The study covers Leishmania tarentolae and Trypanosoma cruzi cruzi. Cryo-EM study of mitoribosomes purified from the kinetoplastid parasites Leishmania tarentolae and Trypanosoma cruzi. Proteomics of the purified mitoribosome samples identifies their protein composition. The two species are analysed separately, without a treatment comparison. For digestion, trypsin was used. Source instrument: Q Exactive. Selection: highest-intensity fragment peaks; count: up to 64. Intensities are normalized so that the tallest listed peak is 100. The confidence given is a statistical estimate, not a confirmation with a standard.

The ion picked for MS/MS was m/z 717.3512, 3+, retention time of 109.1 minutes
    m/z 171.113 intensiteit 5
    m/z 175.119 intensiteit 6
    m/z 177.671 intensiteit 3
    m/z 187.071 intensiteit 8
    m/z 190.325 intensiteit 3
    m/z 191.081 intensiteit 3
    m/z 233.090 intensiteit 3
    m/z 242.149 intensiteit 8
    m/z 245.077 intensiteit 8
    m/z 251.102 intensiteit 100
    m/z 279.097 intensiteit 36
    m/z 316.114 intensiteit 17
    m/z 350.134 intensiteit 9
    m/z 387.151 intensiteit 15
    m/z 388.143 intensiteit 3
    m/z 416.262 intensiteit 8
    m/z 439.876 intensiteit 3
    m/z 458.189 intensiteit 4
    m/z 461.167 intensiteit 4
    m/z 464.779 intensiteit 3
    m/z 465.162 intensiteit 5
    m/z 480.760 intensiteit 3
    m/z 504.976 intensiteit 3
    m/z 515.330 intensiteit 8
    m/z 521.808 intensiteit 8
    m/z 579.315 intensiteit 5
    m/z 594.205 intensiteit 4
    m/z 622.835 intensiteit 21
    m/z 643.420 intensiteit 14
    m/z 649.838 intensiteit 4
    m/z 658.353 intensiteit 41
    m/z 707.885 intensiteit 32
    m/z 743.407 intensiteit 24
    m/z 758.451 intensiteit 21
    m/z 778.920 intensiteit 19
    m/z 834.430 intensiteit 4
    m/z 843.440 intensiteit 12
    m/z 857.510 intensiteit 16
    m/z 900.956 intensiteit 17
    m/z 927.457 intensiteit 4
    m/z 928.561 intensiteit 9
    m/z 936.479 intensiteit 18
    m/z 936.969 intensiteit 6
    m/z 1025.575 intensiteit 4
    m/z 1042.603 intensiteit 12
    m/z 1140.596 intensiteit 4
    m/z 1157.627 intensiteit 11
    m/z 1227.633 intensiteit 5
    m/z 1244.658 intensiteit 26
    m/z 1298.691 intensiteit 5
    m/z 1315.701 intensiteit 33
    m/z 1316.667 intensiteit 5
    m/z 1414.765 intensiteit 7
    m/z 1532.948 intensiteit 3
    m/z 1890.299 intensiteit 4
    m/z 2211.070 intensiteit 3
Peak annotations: y1 +R at 175.119, y3 +QL at 416.262, y4 +V at 515.330, y5 +K at 643.420, y6 +D at 758.451, y7 +V at 857.510, y8 +A at 928.561, y8++ at 464.779, y9 +N at 1042.603, y9++ at 521.808, y10 +D at 1157.627, y10++ at 579.315, y11 +S at 1244.658, y11++ at 622.835, y12 +A at 1315.701, y12++ at 658.353, y13 +V at 1414.765, y13++ at 707.885, y14++ +A at 743.407, y15++ +A at 778.920, y16++ +E at 843.440, y17++ +D at 900.956, y18++ +A at 936.479, b2 +DY at 279.097, b3 +A at 350.134, b4 +D at 465.162, b5 +E at 594.205, y9-NH3 at 1025.575, y10-NH3 at 1140.596, y11-NH3 at 1227.633, y12-NH3++ at 649.838, y16-H2O++ at 834.430, a2 at 251.102, internal AV at 171.113, internal AD at 187.071, internal QL at 242.149, internal DE at 245.077, internal ADE at 316.114, internal ADEA at 387.151
Candidate: DYADEAAVASDNAVDKVQLR
Estimated probability: 99%
Runners-up: none in contention
Mods: none; Formula: C90H144N26O35; Monoisotopic mass: 2149.0287 Da; Bonds covered: 17 of 19; Residues whose order the peaks leave open: D1-Y2, Q18-L19